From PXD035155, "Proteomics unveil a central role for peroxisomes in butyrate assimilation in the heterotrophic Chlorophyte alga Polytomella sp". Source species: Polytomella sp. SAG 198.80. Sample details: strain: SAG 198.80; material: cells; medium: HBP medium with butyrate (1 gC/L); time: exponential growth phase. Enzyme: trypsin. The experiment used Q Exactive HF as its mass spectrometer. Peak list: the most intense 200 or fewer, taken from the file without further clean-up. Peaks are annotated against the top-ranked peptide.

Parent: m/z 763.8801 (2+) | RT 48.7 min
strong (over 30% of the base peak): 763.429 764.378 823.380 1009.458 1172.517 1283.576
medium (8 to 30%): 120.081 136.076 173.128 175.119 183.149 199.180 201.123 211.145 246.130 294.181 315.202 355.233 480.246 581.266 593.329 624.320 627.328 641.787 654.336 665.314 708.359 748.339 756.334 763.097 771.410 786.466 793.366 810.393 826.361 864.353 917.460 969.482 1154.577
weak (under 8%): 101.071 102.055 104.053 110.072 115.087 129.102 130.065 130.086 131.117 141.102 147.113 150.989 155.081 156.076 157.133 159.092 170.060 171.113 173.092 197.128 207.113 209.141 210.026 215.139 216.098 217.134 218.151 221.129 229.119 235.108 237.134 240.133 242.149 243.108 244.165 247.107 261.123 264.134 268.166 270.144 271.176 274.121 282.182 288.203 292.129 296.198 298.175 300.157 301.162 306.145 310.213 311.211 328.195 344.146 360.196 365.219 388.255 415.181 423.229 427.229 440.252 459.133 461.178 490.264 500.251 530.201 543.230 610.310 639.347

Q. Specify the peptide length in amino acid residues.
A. 12 residues.

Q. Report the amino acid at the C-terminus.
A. K, that is, lysine.

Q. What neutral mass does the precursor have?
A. Result 1525.746 Da; calc: (m/z − 1.00728) × 2.

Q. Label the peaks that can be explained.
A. 101.07 = immonium Q; 120.08 = immonium F; 129.10 = y1-H2O; 130.09 = y1-NH3; 136.08 = immonium Y; 147.11 = y1; 159.09 = immonium W; 199.18 = a2; 201.12 = internal DI-CO; 229.12 = internal DI; 242.15 = internal LQ; 264.13 = internal QY-CO; 292.13 = internal QY; 294.18 = y2; 300.16 = internal IDA; 301.16 = internal IDA+i; 344.15 = internal DDI; 355.23 = b3; 365.22 = y3; 415.18 = internal DIDA; 480.25 = y4; 593.33 = y5; 641.79 = y10-H2O^2; 708.36 = y6; 823.38 = y7; 1009.46 = y8; 1172.52 = y9

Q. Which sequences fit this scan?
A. ILQYWDDIDAFK (confidence 99%)

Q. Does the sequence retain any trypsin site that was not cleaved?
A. It has none.

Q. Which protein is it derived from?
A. isoleucine--tRNA ligase (PPAR00522_LOCUS6755, A0A7S0YDE2, Polytomella parva), residues 111 to 122; number of other genes with the same peptide: 1.

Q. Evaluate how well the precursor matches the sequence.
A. That is an error of +0.2 ppm, since the calculated m/z is 763.8799.

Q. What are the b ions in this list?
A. b3.